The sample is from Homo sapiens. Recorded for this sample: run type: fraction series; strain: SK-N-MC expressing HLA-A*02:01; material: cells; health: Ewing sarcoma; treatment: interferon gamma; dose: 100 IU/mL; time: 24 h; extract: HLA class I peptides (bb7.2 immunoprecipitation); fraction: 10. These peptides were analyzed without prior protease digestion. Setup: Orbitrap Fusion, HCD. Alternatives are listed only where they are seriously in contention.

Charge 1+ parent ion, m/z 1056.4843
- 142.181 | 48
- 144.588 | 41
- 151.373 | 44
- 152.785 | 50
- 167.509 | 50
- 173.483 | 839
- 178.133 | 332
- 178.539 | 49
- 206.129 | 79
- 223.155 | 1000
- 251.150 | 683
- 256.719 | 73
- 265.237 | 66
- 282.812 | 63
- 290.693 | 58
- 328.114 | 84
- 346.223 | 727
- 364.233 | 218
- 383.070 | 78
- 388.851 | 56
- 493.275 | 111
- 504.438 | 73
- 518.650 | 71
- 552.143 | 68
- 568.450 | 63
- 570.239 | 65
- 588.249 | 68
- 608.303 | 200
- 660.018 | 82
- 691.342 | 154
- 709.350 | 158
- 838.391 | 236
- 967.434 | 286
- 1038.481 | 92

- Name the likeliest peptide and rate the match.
  HIIEDTEEA [99%]

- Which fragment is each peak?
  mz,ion
223.155,a2
251.150,b2
967.434,b8
838.391,b7
364.233,b3
608.303,b5
709.350,b6
691.342,b6-H2O
493.275,b4

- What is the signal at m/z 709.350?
  mz=709.350; ion=b6; description=the first 6 residues (HIIEDT), charge 1+

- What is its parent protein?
  Methionine synthase (MTR, Q99707), residues 686 to 694.

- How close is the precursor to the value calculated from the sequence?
  Calculation gives m/z 1056.4844, hence an error of -0.1 ppm.